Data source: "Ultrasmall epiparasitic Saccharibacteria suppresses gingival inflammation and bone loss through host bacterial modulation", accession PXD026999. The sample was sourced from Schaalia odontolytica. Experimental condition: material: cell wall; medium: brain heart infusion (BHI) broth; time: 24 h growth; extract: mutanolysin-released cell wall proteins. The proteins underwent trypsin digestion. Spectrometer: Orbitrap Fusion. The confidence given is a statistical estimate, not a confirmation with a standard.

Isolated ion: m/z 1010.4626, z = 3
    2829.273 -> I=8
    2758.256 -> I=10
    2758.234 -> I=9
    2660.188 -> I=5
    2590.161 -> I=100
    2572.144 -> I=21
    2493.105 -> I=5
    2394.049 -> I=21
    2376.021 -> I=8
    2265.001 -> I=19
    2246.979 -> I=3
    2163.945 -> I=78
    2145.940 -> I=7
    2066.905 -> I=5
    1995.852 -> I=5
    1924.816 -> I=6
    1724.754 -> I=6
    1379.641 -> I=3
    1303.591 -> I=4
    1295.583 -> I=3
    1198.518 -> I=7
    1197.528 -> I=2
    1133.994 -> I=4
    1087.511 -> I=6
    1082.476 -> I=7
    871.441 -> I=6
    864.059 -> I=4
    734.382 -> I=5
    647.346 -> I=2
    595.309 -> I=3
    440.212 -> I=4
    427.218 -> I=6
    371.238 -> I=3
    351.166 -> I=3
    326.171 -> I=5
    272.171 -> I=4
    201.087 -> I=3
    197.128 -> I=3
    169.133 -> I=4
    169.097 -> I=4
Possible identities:
1. EAAPAPVETPAAAEYEESESEHSFEVPR (prob. 99%)
PTMs: none; Calculated mass: 3028.3574 Da; Matched intensity: 95%; Cleavages seen: 18 of 27; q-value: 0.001; Protein match: Cell division protein FtsZ (ftsZ, A0A0V8RRM9); Residues the ladder does not order: E1-A2, P4-A5, A13-E14, Y15-E17, S18-E19, S20-E21, F24-E25, P27-R28
Labelled peaks: 272.17 [y(2) +PR], 371.24 [y(3) +V], 647.35 [y(5) +FE], 734.38 [y(6) +S], 871.44 [y(7) +H], 1087.51 [y(9) +SE], 1303.59 [y(11) +SE], 1724.75 [y(14) +YEE], 1924.82 [y(16) +AE], 1995.85 [y(17) +A], 2066.91 [y(18) +A], 2163.95 [y(19) +P], 1082.48 [y(19)++], 2265.00 [y(20) +T], 2394.05 [y(21) +E], 1197.53 [y(21)++], 2493.11 [y(22) +V], 2590.16 [y(23) +P], 1295.58 [y(23)++], 2758.26 [y(25) +PA], 1379.64 [y(25)++], 2829.27 [y(26) +A], 201.09 [b(2) +EA], 440.21 [b(5) +APA], 2758.23 [b(26)], 427.22 [y(7)-H2O++], 2145.94 [y(19)-H2O], 2246.98 [y(20)-H2O], 2376.02 [y(21)-H2O], 2572.14 [y(23)-H2O], 351.17 [b(4)-H2O], 169.10 [int AP], 169.13 [int PV-CO], 197.13 [int PV], 326.17 [int PVE], 595.31 [int PAPVET]